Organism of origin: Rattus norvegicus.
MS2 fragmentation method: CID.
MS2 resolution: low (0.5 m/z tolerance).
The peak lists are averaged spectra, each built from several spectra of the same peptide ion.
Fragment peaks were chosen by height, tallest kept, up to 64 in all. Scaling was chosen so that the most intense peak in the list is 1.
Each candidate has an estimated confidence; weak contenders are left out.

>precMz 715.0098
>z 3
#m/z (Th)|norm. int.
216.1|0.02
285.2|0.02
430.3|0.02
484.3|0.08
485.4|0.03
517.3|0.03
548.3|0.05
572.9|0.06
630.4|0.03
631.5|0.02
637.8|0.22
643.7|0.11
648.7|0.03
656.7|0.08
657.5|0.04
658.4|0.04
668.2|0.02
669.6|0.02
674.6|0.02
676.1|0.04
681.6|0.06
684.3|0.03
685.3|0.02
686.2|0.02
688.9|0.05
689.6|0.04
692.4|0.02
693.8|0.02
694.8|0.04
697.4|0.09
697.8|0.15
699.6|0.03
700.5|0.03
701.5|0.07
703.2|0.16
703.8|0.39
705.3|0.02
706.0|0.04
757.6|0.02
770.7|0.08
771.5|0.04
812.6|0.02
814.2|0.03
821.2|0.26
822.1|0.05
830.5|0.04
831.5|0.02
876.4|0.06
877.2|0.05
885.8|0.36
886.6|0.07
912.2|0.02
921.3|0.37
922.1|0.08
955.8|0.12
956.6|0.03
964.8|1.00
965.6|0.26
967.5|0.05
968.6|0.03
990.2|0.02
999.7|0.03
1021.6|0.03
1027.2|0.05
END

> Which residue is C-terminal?
K (lysine).

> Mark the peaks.
mz,ion
430.3,y4
517.3,y5
630.4,y6
701.5,y7
830.5,y8
967.5,y9
548.3,y10 2+
656.7,y12 2+
770.7,y14 2+
821.2,y15 2+
921.3,y17 2+
964.8,y18 2+
643.7,y18 3+
1021.6,y19 2+
216.1,b2
703.2,b7
955.8,y18-H2O 2+
285.2,b3-H2O
637.8,y18-H2O 3+ or y18-NH3 3+
885.8,y16 2+ or b17 2+
831.5,y8 isotope
968.6,y9 isotope

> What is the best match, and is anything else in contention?
TNSAETVESEKHEALSGPEK
Confidence in the match: almost certain

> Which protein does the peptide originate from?
Ubiquitin carboxyl-terminal hydrolase MINDY-1 (Mindy1, Q5BJQ2), residues 14 to 33.